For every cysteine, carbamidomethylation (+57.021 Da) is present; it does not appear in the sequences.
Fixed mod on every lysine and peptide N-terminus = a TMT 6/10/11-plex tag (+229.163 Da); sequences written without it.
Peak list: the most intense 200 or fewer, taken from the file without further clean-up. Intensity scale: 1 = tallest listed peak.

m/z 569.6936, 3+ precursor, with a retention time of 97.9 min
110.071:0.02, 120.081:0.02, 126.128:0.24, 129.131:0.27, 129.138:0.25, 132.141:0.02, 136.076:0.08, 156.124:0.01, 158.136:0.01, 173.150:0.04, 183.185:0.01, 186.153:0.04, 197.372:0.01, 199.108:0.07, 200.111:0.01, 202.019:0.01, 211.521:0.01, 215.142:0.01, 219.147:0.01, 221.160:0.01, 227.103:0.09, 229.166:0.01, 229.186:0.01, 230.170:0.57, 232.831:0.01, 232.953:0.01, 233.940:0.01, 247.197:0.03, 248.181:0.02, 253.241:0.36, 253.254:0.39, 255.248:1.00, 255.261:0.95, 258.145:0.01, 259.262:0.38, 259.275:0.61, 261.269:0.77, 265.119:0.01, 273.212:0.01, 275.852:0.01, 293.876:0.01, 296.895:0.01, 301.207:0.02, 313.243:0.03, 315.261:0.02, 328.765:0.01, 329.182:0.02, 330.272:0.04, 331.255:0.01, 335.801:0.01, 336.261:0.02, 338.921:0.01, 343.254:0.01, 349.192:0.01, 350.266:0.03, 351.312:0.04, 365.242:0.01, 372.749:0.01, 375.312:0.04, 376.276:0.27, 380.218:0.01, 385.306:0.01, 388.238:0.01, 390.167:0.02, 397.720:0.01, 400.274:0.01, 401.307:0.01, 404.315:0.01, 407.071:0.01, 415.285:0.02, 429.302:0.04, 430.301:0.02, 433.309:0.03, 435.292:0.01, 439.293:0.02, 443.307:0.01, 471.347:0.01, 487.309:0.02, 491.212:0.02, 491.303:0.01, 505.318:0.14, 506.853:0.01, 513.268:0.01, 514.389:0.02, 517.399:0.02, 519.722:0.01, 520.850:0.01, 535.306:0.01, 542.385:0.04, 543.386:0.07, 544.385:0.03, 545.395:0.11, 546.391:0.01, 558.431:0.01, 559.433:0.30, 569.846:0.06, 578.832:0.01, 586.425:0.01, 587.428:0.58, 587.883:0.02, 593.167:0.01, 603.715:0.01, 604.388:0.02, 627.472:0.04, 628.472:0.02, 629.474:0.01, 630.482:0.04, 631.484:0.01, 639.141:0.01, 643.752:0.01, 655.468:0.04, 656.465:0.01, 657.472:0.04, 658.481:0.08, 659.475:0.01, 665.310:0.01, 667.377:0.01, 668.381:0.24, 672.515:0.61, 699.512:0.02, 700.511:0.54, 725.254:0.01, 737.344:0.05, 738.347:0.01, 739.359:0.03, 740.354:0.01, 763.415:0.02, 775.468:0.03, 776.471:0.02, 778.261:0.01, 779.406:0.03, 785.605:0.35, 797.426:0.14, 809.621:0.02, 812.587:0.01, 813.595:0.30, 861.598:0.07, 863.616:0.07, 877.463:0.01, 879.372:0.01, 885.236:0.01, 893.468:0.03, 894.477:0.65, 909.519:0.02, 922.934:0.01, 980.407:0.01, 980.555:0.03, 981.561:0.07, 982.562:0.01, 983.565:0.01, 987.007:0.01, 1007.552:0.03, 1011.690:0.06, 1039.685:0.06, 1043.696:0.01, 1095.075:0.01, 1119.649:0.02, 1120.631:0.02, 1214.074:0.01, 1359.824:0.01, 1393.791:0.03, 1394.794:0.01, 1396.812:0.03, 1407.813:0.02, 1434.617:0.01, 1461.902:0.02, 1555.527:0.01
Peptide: KLIPEYEK
Probability correct: 0.99
PTMs: only the fixed ones
Formula: C72[13C]12H138N13[15N]3O20
Monoisotopic mass: 1706.0587 Da
Precursor error: +0.2 ppm
Matched intensity: 44%
From protein: Protein disulfide-isomerase (MGAL_10B041861, A0A8B6G1S8)
Protein positions: 51-58
Species: Mytilus galloprovincialis
Annotated peaks:
y5 894.477
a2 672.515
b1 587.428
intact tag 230.170
b2 700.511
a3 785.605
b3 813.595
a1 559.433
reporter 129.131
y1 376.276
reporter 129.138
y3 668.381
reporter 126.128
y4 797.426
y2 505.318
imm Y 136.076
b5 1039.685
a5 1011.690
y6 1007.552
y4-H2O 779.406
internal PEY 390.167
y2-H2O 487.309

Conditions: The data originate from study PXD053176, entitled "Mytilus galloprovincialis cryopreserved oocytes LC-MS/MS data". The sample derives from Mytilus galloprovincialis. Sample conditions: material: oocytes; multiplexed conditions: seawater control, DMSO 1.5 M, ethylene glycol 1.5 M, each cryoprotectant with flash freezing or monitored slow freezing; fraction: 5. Peptides were generated by digestion with trypsin. Instrument used: LTQ Orbitrap Elite.